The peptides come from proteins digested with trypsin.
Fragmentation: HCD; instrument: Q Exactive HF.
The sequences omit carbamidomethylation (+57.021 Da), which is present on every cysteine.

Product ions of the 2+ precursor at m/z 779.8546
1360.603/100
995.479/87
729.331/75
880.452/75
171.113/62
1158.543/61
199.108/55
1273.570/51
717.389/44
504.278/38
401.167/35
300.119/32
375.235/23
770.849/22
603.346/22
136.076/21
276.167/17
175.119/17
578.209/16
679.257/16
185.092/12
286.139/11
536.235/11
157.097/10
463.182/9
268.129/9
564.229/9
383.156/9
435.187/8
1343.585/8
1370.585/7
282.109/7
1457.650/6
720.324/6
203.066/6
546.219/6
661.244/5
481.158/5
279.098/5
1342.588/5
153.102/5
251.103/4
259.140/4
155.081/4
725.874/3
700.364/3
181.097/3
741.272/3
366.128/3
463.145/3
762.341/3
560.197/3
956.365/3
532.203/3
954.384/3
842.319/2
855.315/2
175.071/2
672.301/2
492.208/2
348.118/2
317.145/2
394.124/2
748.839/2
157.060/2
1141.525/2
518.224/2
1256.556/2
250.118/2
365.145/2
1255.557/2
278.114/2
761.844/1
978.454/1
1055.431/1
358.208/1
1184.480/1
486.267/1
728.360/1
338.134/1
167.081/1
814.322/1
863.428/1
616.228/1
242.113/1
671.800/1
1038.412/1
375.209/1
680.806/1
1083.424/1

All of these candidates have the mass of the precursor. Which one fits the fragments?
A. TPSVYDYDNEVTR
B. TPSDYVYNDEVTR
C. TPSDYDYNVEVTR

Candidate C. Compare the matched b and y ions: 13 for A, 17 for B and 23 for C.

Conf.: 0.99
Fragment annotation: 136.076: Imm-Y | 157.097: internal PS-CO | 167.081: internal PS-H2O | 171.113: a2 | 175.071: internal SD-CO | 175.119: y1 | 181.097: b2-H2O | 185.092: internal PS | 199.108: b2 | 203.066: internal SD | 250.118: internal YN-CO | 251.103: internal DY-CO | 259.140: y2-NH3 | 268.129: b3-H2O | 276.167: y2 | 278.114: internal YN | 279.098: internal DY | 282.109: internal PSD-H2O | 286.139: b3 | 300.119: internal PSD | 348.118: internal SDY-H2O | 358.208: y3-NH3 | 366.128: internal SDY | 375.235: y3 | 383.156: b4-H2O | 394.124: internal DYD | 401.167: b4 | 463.182: internal PSDY | 481.158: internal SDYD | 486.267: y4-H2O | 492.208: internal DYNV | 504.278: y4 | 536.235: a5 | 546.219: b5-H2O | 564.229: b5 | 578.209: internal PSDYD | 603.346: y5 | 661.244: b6-H2O | 671.800: y11-H2O^2 | 679.257: b6 | 680.806: y11^2 | 700.364: y6-NH3 | 717.389: y6 | 720.324: y12-H2O^2 | 729.331: y12^2 | 741.272: internal PSDYDY | 770.849: prec-H2O^2 | 814.322: a7 | 842.319: b7 | 863.428: y7-NH3 | 880.452: y7 | 956.365: b8 | 978.454: y8-NH3 | 995.479: y8 | 1038.412: b9-NH3 | 1055.431: b9 | 1141.525: y9-NH3 | 1158.543: y9 | 1184.480: b10 | 1255.557: y10-H2O | 1256.556: y10-H2O iso1 | 1273.570: y10 | 1342.588: y11-H2O | 1343.585: y11-NH3 | 1360.603: y11 | 1457.650: y12